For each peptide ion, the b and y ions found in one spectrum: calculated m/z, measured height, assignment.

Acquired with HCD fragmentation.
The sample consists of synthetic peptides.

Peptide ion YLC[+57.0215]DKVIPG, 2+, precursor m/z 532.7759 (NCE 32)
173.092 = 100 y(2)
277.155 = 8 b(2)
286.176 = 2 y(3)
437.185 = 5 b(3)
552.212 = 5 b(4)
628.366 = 1 y(6)
680.307 = 8 b(5)
779.376 = 29 b(6)
788.397 = 6 y(7)
892.460 = 18 b(7)

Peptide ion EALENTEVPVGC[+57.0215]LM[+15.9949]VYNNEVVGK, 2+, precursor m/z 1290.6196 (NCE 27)
201.087 = 2 b(2)
204.134 = 11 y(2)
303.203 = 10 y(3)
314.171 = 3 b(3)
402.271 = 4 y(4)
443.214 = 4 b(4)
531.314 = 2 y(5)
557.257 = 4 b(5)
645.357 = 3 y(6)
658.304 = 8 b(6)
759.400 = 8 y(7)
787.347 = 17 b(7)
847.916 = 14 y(15)^2+
886.415 = 30 b(8)
897.450 = 5 y(16)^2+
922.463 = 14 y(8)
983.468 = 1 b(9)
1021.531 = 5 y(9)
1069.516 = 1 y(19)^2+
1082.536 = 5 b(10)
1168.567 = 4 y(10)
1412.673 = 1 b(13)
1441.681 = 3 y(12)
1498.703 = 17 y(13)
1597.771 = 2 y(14)
1658.776 = 2 b(15)
1694.824 = 100 y(15)
1793.892 = 9 y(16)
1922.935 = 3 y(17)

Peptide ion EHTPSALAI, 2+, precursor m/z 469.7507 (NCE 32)
132.102 = 100 y(1)
203.139 = 57 y(2)
267.109 = 33 b(2)
368.156 = 51 b(3)
552.241 = 6 b(5)
623.278 = 58 b(6)
736.362 = 45 b(7)
807.400 = 24 b(8)

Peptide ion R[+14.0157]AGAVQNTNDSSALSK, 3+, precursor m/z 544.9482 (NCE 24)
147.113 = 4 y(1)
234.145 = 19 y(2)
235.148 = 12 b(5)^2+
299.183 = 21 b(3)
347.229 = 7 y(3)
356.198 = 19 b(7)^2+
370.220 = 39 b(4)
406.722 = 53 b(8)^2+
411.204 = 5 y(8)^2+
418.266 = 5 y(4)
461.727 = 13 y(9)^2+
469.288 = 100 b(5)
505.298 = 10 y(5)
518.749 = 7 y(10)^2+
521.257 = 6 b(10)^2+
564.773 = 4 b(11)^2+
582.778 = 7 y(11)^2+
592.330 = 27 y(6)
597.347 = 65 b(6)
643.808 = 3 b(13)^2+
700.350 = 1 b(14)^2+
707.357 = 45 y(7)
711.390 = 33 b(7)
812.437 = 6 b(8)
821.400 = 77 y(8)
922.448 = 26 y(9)
1036.491 = 35 y(10)
1164.549 = 1 y(11)

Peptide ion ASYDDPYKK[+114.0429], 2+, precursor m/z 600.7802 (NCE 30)
159.076 = 18 b(2)
261.156 = 15 y(1)
322.140 = 2 b(3)
325.187 = 2 y(4)^2+
382.701 = 2 y(5)^2+
389.251 = 18 y(2)
437.167 = 7 b(4)
521.746 = 11 y(7)^2+
552.194 = 8 b(5)
552.314 = 9 y(3)
565.262 = 6 y(8)^2+
649.367 = 100 y(4)
764.394 = 36 y(5)
812.310 = 2 b(7)
879.421 = 52 y(6)
940.405 = 2 b(8)
1042.484 = 18 y(7)
1129.516 = 4 y(8)

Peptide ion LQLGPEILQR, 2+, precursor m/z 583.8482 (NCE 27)
175.119 = 4 y(1)
242.150 = 100 b(2)
303.178 = 4 y(2)
355.234 = 15 b(3)
378.224 = 12 y(6)^2+
406.735 = 4 y(7)^2+
412.255 = 5 b(4)
416.262 = 8 y(3)
463.277 = 11 y(8)^2+
527.306 = 5 y(9)^2+
529.346 = 5 y(4)
658.388 = 1 y(5)
751.435 = 1 b(7)
755.441 = 30 y(6)
812.462 = 72 y(7)
925.547 = 99 y(8)

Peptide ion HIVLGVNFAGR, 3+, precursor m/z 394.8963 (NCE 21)
175.119 = 3 y(1)
225.627 = 7 y(4)^2+
232.140 = 26 y(2)
251.150 = 9 b(2)
260.666 = 2 b(5)^2+
282.648 = 8 y(5)^2+
303.178 = 48 y(3)
310.200 = 7 b(6)^2+
350.219 = 14 b(3)
367.221 = 2 b(7)^2+
440.756 = 3 b(8)^2+
450.246 = 44 y(4)
463.303 = 8 b(4)
520.324 = 100 b(5)
564.289 = 54 y(5)
619.393 = 30 b(6)
733.436 = 22 b(7)

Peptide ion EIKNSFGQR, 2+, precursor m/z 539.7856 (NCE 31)
175.119 = 20 y(1)
243.134 = 4 b(2)
303.178 = 4 y(2)
360.199 = 20 y(3)
418.722 = 76 y(7)^2+
475.264 = 30 y(8)^2+
485.272 = 4 b(4)
507.267 = 25 y(4)
594.299 = 49 y(5)
708.342 = 100 y(6)
836.437 = 55 y(7)

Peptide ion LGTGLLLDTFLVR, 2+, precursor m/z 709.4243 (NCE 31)
171.113 = 11 b(2)
175.119 = 13 y(1)
272.160 = 20 b(3)
274.187 = 7 y(2)
329.182 = 25 b(4)
387.271 = 6 y(3)
442.266 = 24 b(5)
488.795 = 1 y(8)^2+
534.340 = 8 y(4)
555.350 = 10 b(6)
624.372 = 1 y(11)^2+
635.388 = 33 y(5)
668.434 = 1 b(7)
750.414 = 66 y(6)
783.461 = 1 b(8)
863.499 = 100 y(7)
976.583 = 84 y(8)
1089.667 = 13 y(9)
1146.688 = 18 y(10)
1247.736 = 3 y(11)
1304.757 = 6 y(12)

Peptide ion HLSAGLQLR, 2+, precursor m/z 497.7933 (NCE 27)
175.119 = 4 y(1)
251.150 = 59 b(2)
338.182 = 3 b(3)
409.219 = 3 b(4)
416.262 = 1 y(3)
429.264 = 2 y(8)^2+
586.367 = 10 y(5)
657.404 = 13 y(6)
707.383 = 3 b(7)
744.436 = 100 y(7)
857.520 = 41 y(8)

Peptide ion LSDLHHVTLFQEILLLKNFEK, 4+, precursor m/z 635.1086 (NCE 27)
147.113 = 8 y(1)
201.123 = 18 b(2)
316.150 = 4 b(3)
333.184 = 2 y(5)^2+
352.180 = 2 b(6)^2+
401.714 = 6 b(7)^2+
423.224 = 1 y(3)
446.269 = 4 y(7)^2+
452.238 = 10 b(8)^2+
502.811 = 4 y(8)^2+
507.961 = 4 y(12)^3+
508.780 = 5 b(9)^2+
537.267 = 4 y(4)
559.353 = 6 y(9)^2+
582.314 = 2 b(10)^2+
623.874 = 5 y(10)^2+
646.343 = 7 b(11)^2+
658.047 = 4 y(16)^3+
665.362 = 8 y(5)
687.903 = 12 y(11)^2+
703.352 = 8 b(6)
703.733 = 12 y(17)^3+
710.865 = 31 b(12)^2+
741.428 = 8 y(18)^3+
761.437 = 18 y(12)^2+
767.407 = 13 b(13)^2+
778.446 = 12 y(6)
779.770 = 52 y(19)^3+
808.781 = 100 y(20)^3+
817.979 = 13 y(13)^2+
823.949 = 7 b(14)^2+
868.503 = 21 y(14)^2+
880.491 = 4 b(15)^2+
891.530 = 10 y(7)
903.468 = 1 b(8)
918.037 = 7 y(15)^2+
986.567 = 7 y(16)^2+
1004.614 = 8 y(8)
1016.552 = 2 b(9)
1117.698 = 2 y(9)
1246.741 = 2 y(10)
1873.058 = 1 b(16)

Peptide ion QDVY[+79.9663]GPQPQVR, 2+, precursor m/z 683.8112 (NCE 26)
175.119 = 14 y(1)
244.093 = 15 b(2)
274.187 = 6 y(2)
343.161 = 13 b(3)
362.709 = 6 y(6)^2+
402.246 = 3 y(3)
499.299 = 100 y(4)
512.734 = 11 y(8)^2+
562.268 = 16 y(9)^2+
586.191 = 7 b(4)
627.357 = 2 y(5)
643.212 = 4 b(5)
724.410 = 28 y(6)
740.265 = 5 b(6)
781.432 = 58 y(7)
868.324 = 9 b(7)
1024.461 = 41 y(8)
1123.530 = 14 y(9)
1238.557 = 3 y(10)

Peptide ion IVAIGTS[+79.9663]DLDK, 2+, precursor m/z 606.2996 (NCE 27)
147.113 = 10 y(1)
213.160 = 73 b(2)
262.140 = 3 y(2)
284.197 = 55 b(3)
375.224 = 5 y(3)
397.281 = 6 b(4)
464.705 = 7 y(8)^2+
490.251 = 6 y(4)
500.223 = 6 y(9)^2+
549.758 = 8 y(10)^2+
758.297 = 3 y(6)
815.318 = 61 y(7)
928.402 = 33 y(8)
999.439 = 100 y(9)
1098.508 = 14 y(10)

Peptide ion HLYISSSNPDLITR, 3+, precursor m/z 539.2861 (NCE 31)
175.119 = 10 y(1)
251.150 = 32 b(2)
276.167 = 14 y(2)
307.668 = 4 b(5)^2+
357.711 = 69 y(6)^2+
389.251 = 24 y(3)
414.214 = 29 b(3)
414.732 = 1 y(7)^2+
458.248 = 1 y(8)^2+
502.335 = 49 y(4)
527.298 = 32 b(4)
614.330 = 14 b(5)
617.362 = 39 y(5)
683.354 = 12 y(12)^2+
701.362 = 8 b(6)
714.414 = 100 y(6)
788.394 = 8 b(7)
828.457 = 8 y(7)
902.437 = 8 b(8)
915.489 = 3 y(8)
1114.516 = 1 b(10)